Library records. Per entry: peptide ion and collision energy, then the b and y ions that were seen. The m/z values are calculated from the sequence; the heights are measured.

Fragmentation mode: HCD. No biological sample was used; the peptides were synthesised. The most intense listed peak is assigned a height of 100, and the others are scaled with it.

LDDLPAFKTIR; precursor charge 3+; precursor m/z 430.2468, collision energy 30
175.119 = 4.0 "y1";
229.118 = 8.0 "b2";
332.711 = 2.0 "y5(2+)";
344.145 = 6.0 "b3";
368.229 = 3.0 "y6(2+)";
389.251 = 7.0 "y3";
416.756 = 100.0 "y7(2+)";
473.298 = 16.0 "y8(2+)";
517.346 = 9.0 "y4";
530.811 = 7.0 "y9(2+)";
588.325 = 22.0 "y10(2+)";
664.414 = 17.0 "y5";
735.451 = 14.0 "y6";
832.504 = 56.0 "y7"

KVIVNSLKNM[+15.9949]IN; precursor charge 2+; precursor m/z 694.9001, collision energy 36
133.061 = 41.2 "y1";
228.171 = 76.5 "b2";
246.145 = 29.4 "y2";
341.255 = 100.0 "b3";
393.180 = 11.8 "y3";
440.323 = 58.8 "b4";
498.814 = 23.5 "b9(2+)";
507.223 = 17.6 "y4";
572.331 = 17.6 "b10(2+)";
635.318 = 70.6 "y5";
641.398 = 17.6 "b6";
748.402 = 17.6 "y6";
754.482 = 35.3 "b7";
835.434 = 47.1 "y7";
882.577 = 23.5 "b8";
949.477 = 35.3 "y8";
1048.546 = 41.2 "y9";
1161.630 = 29.4 "y10"

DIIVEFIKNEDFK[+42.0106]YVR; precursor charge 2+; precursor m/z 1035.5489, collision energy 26
175.119 = 22.0 "y1";
229.118 = 45.0 "b2";
274.187 = 10.0 "y2";
342.202 = 90.0 "b3";
437.251 = 17.0 "y3";
441.271 = 38.0 "b4";
570.313 = 52.0 "b5";
607.356 = 9.0 "y4";
620.820 = 5.0 "y9(2+)";
677.362 = 2.0 "y10(2+)";
717.382 = 65.0 "b6";
750.896 = 24.0 "y11(2+)";
754.425 = 53.0 "y5";
815.417 = 26.0 "y12(2+)";
830.466 = 22.0 "b7";
864.951 = 37.0 "y13(2+)";
869.452 = 18.0 "y6";
921.493 = 24.0 "y14(2+)";
978.035 = 12.0 "y15(2+)";
998.494 = 25.0 "y7";
1072.604 = 6.0 "b9";
1112.537 = 100.0 "y8";
1201.646 = 9.0 "b10";
1240.632 = 91.0 "y9";
1316.673 = 20.0 "b11";
1353.716 = 43.0 "y10";
1500.785 = 30.0 "y11";
1629.827 = 26.0 "y12";
1728.896 = 11.0 "y13"

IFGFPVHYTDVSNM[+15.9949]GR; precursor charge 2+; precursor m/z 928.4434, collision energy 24
175.119 = 10.0 "y1";
261.160 = 12.0 "b2";
318.181 = 34.0 "b3";
465.250 = 17.0 "b4";
580.251 = 9.0 "y5";
598.262 = 22.0 "y10(2+)";
661.371 = 12.0 "b6";
679.319 = 29.0 "y6";
696.322 = 100.0 "y12(2+)";
769.856 = 13.0 "y13(2+)";
794.346 = 8.0 "y7";
798.367 = 25.0 "y14(2+)";
798.430 = 14.0 "b7";
871.901 = 15.0 "y15(2+)";
895.394 = 26.0 "y8";
961.493 = 17.0 "b8";
1058.457 = 33.0 "y9";
1062.541 = 6.0 "b9";
1177.568 = 21.0 "b10";
1195.516 = 32.0 "y10";
1294.584 = 5.0 "y11";
1391.637 = 52.0 "y12";
1477.711 = 6.0 "b13"

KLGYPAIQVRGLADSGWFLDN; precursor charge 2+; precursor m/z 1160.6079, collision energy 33
133.061 = 19.5 "y1";
242.186 = 31.2 "b2";
248.088 = 44.2 "y2";
299.208 = 20.8 "b3";
361.172 = 16.9 "y3";
462.271 = 100.0 "b4";
508.240 = 20.8 "y4";
559.324 = 6.5 "b5";
630.361 = 15.6 "b6";
648.893 = 3.9 "b12(2+)";
694.320 = 5.2 "y5";
741.925 = 24.7 "b14(2+)";
743.445 = 20.8 "b7";
785.441 = 3.9 "b15(2+)";
813.952 = 14.3 "b16(2+)";
838.373 = 5.2 "y7";
871.504 = 6.5 "b8";
906.991 = 53.2 "b17(2+)";
929.976 = 3.9 "y17(2+)";
970.572 = 6.5 "b9";
980.526 = 45.5 "b18(2+)";
1037.068 = 27.3 "b19(2+)";
1094.581 = 53.2 "b20(2+)";
1126.673 = 14.3 "b10";
1296.779 = 6.5 "b12";
1350.644 = 5.2 "y12";
1367.816 = 10.4 "b13";
1449.712 = 5.2 "y13";
1482.843 = 13.0 "b14"

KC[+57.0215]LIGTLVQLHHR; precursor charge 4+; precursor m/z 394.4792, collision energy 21
175.119 = 9.1 "y1";
225.122 = 3.0 "y3(2+)";
281.664 = 1.5 "y4(2+)";
289.133 = 3.0 "b2";
301.515 = 4.5 "y7(3+)";
312.178 = 10.6 "y2";
335.198 = 3.0 "y8(3+)";
337.189 = 6.1 "b6(2+)";
345.693 = 9.1 "y5(2+)";
395.228 = 100.0 "y6(2+)";
402.217 = 36.4 "b3";
449.237 = 10.6 "y3";
451.770 = 42.4 "y7(2+)";
502.293 = 15.1 "y8(2+)";
515.301 = 12.1 "b4";
530.804 = 54.5 "y9(2+)";
562.321 = 10.6 "y4";
572.323 = 10.6 "b5";
673.370 = 7.6 "b6";
690.379 = 10.6 "y5";
789.448 = 4.5 "y6"

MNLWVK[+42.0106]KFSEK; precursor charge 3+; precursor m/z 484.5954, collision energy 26
147.113 = 9.0 "y1";
246.091 = 27.0 "b2";
276.155 = 2.0 "y2";
319.679 = 1.0 "y5(2+)";
359.175 = 5.0 "b3";
363.187 = 5.0 "y3";
404.732 = 7.0 "y6(2+)";
454.266 = 26.0 "y7(2+)";
510.256 = 7.0 "y4";
547.306 = 59.0 "y8(2+)";
603.848 = 71.0 "y9(2+)";
638.351 = 11.0 "y5";
660.869 = 100.0 "y10(2+)";
808.456 = 16.0 "y6";
907.525 = 19.0 "y7";
1093.604 = 10.0 "y8"

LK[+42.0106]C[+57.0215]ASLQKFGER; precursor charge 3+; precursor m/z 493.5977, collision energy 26
175.119 = 3.0 "y1";
284.197 = 17.0 "b2";
301.652 = 1.0 "b5(2+)";
318.677 = 2.0 "y5(2+)";
361.183 = 5.0 "y3";
439.248 = 2.0 "y7(2+)";
444.228 = 2.0 "b3";
482.764 = 6.0 "y8(2+)";
508.251 = 14.0 "y4";
518.283 = 11.0 "y9(2+)";
598.298 = 100.0 "y10(2+)";
602.297 = 3.0 "b5";
636.346 = 10.0 "y5";
683.351 = 40.0 "y11(2+)";
715.381 = 1.0 "b6";
764.405 = 5.0 "y6";
843.439 = 1.0 "b7";
877.489 = 2.0 "y7";
964.521 = 3.0 "y8";
1035.558 = 2.0 "y9"

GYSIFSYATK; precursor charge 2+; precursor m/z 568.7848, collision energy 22
147.113 = 4.0 "y1";
221.092 = 45.0 "b2";
248.160 = 5.0 "y2";
308.124 = 33.0 "b3";
319.198 = 5.0 "y3";
358.684 = 2.0 "y6(2+)";
415.226 = 3.0 "y7(2+)";
421.208 = 8.0 "b4";
458.742 = 9.0 "y8(2+)";
482.261 = 7.0 "y4";
540.274 = 7.0 "y9(2+)";
568.277 = 3.0 "b5";
569.293 = 41.0 "y5";
716.361 = 100.0 "y6";
829.445 = 25.0 "y7";
916.477 = 75.0 "y8"

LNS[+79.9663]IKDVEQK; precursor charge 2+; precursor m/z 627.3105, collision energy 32
147.113 = 64.0 "y1";
228.134 = 38.0 "b2";
275.171 = 59.0 "y2";
373.706 = 8.0 "y6(2+)";
395.133 = 20.0 "b3";
404.214 = 17.0 "y3";
503.282 = 46.0 "y4";
513.747 = 20.0 "y8(2+)";
618.309 = 74.0 "y5";
746.404 = 100.0 "y6";
751.339 = 15.0 "b6";
859.488 = 47.0 "y7";
979.450 = 20.0 "b8";
1026.487 = 11.0 "y8"

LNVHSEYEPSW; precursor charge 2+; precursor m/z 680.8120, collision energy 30
205.097 = 38.0 "y1";
228.134 = 4.0 "b2";
292.129 = 37.0 "y2";
389.182 = 90.0 "y3";
464.262 = 23.0 "b4";
486.725 = 3.0 "b8(2+)";
535.251 = 4.0 "b9(2+)";
551.294 = 12.0 "b5";
680.336 = 51.0 "b6";
843.400 = 29.0 "b7";
972.442 = 100.0 "b8";
1156.527 = 16.0 "b10"